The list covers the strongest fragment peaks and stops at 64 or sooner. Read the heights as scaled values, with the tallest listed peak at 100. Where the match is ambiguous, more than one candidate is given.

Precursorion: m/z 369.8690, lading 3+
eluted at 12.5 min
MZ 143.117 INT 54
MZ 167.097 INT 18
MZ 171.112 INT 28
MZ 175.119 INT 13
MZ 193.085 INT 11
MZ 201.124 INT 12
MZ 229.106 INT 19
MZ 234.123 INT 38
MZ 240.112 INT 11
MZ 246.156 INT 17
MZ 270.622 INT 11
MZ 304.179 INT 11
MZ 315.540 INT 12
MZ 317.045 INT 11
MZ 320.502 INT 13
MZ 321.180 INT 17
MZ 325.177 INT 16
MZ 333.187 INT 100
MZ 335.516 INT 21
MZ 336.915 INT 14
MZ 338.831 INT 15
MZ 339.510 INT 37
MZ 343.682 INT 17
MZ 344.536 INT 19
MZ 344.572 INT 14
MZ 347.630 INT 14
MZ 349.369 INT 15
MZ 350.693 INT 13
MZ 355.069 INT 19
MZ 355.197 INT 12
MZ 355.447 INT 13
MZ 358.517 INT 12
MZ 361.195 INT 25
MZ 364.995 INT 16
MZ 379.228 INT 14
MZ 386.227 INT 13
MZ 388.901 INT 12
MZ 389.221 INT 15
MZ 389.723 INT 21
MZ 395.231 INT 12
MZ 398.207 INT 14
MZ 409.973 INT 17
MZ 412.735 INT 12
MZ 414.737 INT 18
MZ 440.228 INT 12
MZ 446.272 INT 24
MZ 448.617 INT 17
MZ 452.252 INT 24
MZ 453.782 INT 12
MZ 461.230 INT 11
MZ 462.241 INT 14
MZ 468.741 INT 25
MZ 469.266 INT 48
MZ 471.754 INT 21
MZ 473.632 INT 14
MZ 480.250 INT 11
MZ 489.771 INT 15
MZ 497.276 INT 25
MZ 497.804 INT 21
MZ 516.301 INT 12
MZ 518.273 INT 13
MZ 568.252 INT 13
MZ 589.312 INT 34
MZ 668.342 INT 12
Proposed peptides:
- NFGTK[+114.0429]ISAR: 0.99
Calculated monoisotopic mass: 1106.5833 Da; Backbone bonds with an ion: 6 of 8; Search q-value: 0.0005; Organism: Homo sapiens
Matched peaks:
MZ 143.117 INT 54 "?"
MZ 167.097 INT 18 "y3²⁺"
MZ 171.112 INT 28 "?"
MZ 175.119 INT 13 "y1"
MZ 193.085 INT 11 "?"
MZ 201.124 INT 12 "?"
MZ 229.106 INT 19 "?"
MZ 234.123 INT 38 "a2"
MZ 240.112 INT 11 "?"
MZ 246.156 INT 17 "y2"
MZ 270.622 INT 11 "?"
MZ 304.179 INT 11 "?"
MZ 315.540 INT 12 "?"
MZ 317.045 INT 11 "?"
MZ 320.502 INT 13 "?"
MZ 321.180 INT 17 "?"
MZ 325.177 INT 16 "?"
MZ 333.187 INT 100 "y3"
MZ 335.516 INT 21 "?"
MZ 336.915 INT 14 "?"
MZ 338.831 INT 15 "?"
MZ 339.510 INT 37 "?"
MZ 343.682 INT 17 "?"
MZ 344.536 INT 19 "?"
MZ 344.572 INT 14 "?"
MZ 347.630 INT 14 "?"
MZ 349.369 INT 15 "?"
MZ 350.693 INT 13 "?"
MZ 355.069 INT 19 "?"
MZ 355.197 INT 12 "?"
MZ 355.447 INT 13 "?"
MZ 358.517 INT 12 "?"
MZ 361.195 INT 25 "?"
MZ 364.995 INT 16 "?"
MZ 379.228 INT 14 "?"
MZ 386.227 INT 13 "y6-H2O²⁺"
MZ 388.901 INT 12 "?"
MZ 389.221 INT 15 "?"
MZ 389.723 INT 21 "?"
MZ 395.231 INT 12 "y6²⁺"
MZ 398.207 INT 14 "?"
MZ 409.973 INT 17 "?"
MZ 412.735 INT 12 "?"
MZ 414.737 INT 18 "y7-H2O²⁺"
MZ 440.228 INT 12 "?"
MZ 446.272 INT 24 "y4"
MZ 448.617 INT 17 "?"
MZ 452.252 INT 24 "?"
MZ 453.782 INT 12 "?"
MZ 461.230 INT 11 "?"
MZ 462.241 INT 14 "?"
MZ 468.741 INT 25 "?"
MZ 469.266 INT 48 "?"
MZ 471.754 INT 21 "?"
MZ 473.632 INT 14 "?"
MZ 480.250 INT 11 "?"
MZ 489.771 INT 15 "?"
MZ 497.276 INT 25 "y8²⁺"
MZ 497.804 INT 21 "?"
MZ 516.301 INT 12 "?"
MZ 518.273 INT 13 "?"
MZ 568.252 INT 13 "?"
MZ 589.312 INT 34 "?"
MZ 668.342 INT 12 "?"

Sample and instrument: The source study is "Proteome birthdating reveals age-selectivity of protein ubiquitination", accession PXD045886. Derived from Homo sapiens. Sample conditions: treatment: vehicle (DMSO). Digestion enzyme: trypsin. Acquired on Orbitrap Fusion Lumos with HCD.